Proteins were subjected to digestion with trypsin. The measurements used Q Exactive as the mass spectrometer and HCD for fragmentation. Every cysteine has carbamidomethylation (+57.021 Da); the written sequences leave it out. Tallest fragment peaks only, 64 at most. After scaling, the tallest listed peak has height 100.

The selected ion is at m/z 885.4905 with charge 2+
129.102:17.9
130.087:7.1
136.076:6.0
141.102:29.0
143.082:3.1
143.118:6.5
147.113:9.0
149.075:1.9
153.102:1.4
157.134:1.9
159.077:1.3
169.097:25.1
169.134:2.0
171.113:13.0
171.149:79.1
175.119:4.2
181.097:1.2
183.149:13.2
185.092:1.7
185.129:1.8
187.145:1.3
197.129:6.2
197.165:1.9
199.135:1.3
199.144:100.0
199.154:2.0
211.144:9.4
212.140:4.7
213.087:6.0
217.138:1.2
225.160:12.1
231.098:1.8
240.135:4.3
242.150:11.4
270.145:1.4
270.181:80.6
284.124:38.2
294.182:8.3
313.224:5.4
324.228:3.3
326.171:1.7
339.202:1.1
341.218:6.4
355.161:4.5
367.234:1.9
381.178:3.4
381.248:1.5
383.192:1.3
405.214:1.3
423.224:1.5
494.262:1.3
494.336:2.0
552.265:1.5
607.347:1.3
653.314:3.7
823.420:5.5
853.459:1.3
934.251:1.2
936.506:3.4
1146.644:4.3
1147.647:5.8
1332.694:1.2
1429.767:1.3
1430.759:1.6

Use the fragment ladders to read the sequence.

Since the precursor at m/z 885.4905 has charge 2+, its neutral mass is 1768.966 Da.

y series, read from the C-terminus, beginning at water plus a proton (19.018):
y1 147.113: +128.095 = K
y2 294.182: +147.069 = F
y3 423.224: +129.042 = E
y4 552.265: +129.041 = E
y5 653.314: +101.049 = T
y7 823.420: +170.106 = possibly A + V, or G + L/I (order not shown)
y8 936.506: +113.086 = L/I
y10 1146.644: +210.138 = possibly L/I + P (order not shown)
y12 1332.694: +186.050 = possibly A + D, or E + G (order not shown)
Delta (MH+ - last y): 437.28 = an unread stretch

Stepping through the b ions from the N-terminus, beginning from a proton (1.007):
b2 199.144: +198.137 = a gap consistent with V + V
b3 270.181: +71.037 = A
b4 341.218: +71.037 = A

Given the precursor mass, the b ion at 341.218 and the y ion at 1332.694 break bonds that are 97.07 apart: P

What the steps support is [gap 198.137]AAP[gap 186.050][gap 210.138]L[gap 170.106]TEEFK; they leave the rest open. L stands for leucine or isoleucine, which have the same mass.

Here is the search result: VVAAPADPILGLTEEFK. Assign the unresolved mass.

VV accounts for the 198.137 gap (calc. 198.137).
AD accounts for the 186.050 gap (calc. 186.064).
PI accounts for the 210.138 gap (calc. 210.137).
GL accounts for the 170.106 gap (calc. 170.106).
The peptide's calculated mass is 1768.961 Da.

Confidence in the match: 99%
Interpreted peaks: 129.10 y1-H2O | 130.09 y1-NH3 | 141.10 AP-CO internal | 143.08 AA internal | 143.12 VA-CO internal | 147.11 y1 | 169.10 AP internal | 171.11 VA internal | 171.15 a2 | 183.15 PI-CO internal | 185.09 DP-CO internal | 199.14 b2 | 211.14 PI internal | 213.09 DP internal | 231.10 TE internal | 240.14 AAP internal | 242.15 VAA internal | 270.18 b3 | 284.12 PAD internal | 294.18 y2 | 313.22 a4 | 324.23 PIL internal | 326.17 DPI internal | 339.20 VAAP internal | 341.22 b4 | 355.16 APAD internal | 381.18 PADP internal | 381.25 PILG internal | 405.21 y3-H2O | 423.22 y3 | 494.26 PADPI internal | 494.34 PILGL internal | 552.27 y4 | 607.35 PADPIL internal | 653.31 y5 | 823.42 y7 | 936.51 y8 | 1146.64 y10 | 1147.65 y10+i | 1332.69 y12 | 1429.77 y13 | 1430.76 y13+i